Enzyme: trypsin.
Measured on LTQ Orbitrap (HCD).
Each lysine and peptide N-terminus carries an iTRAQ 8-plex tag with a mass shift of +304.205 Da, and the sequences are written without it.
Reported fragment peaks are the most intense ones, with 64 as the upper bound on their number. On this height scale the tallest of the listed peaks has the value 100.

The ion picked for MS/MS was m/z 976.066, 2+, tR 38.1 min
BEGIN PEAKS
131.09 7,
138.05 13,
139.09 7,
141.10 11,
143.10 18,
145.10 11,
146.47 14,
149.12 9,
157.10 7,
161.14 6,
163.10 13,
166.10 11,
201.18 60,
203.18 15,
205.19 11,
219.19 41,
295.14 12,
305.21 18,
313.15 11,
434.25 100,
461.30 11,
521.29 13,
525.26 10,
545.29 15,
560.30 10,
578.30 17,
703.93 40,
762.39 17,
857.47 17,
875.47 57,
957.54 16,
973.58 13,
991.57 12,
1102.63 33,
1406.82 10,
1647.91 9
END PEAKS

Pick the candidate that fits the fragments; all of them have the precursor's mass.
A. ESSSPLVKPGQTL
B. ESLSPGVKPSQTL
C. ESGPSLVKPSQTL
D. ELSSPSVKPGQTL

Candidate C: ESGPSLVKPSQTL.

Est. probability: 0.99
Fragment annotation: 434.25 -> b1; 875.47 -> b6; 703.93 -> b8++; 305.21 -> intact tag; 857.47 -> b6-H2O; 578.30 -> b3; 762.39 -> b5; 545.29 -> y5; 521.29 -> b2; 295.14 -> int. PSQ-H2O; 313.15 -> int. PSQ; 1406.82 -> b8; 560.30 -> b3-H2O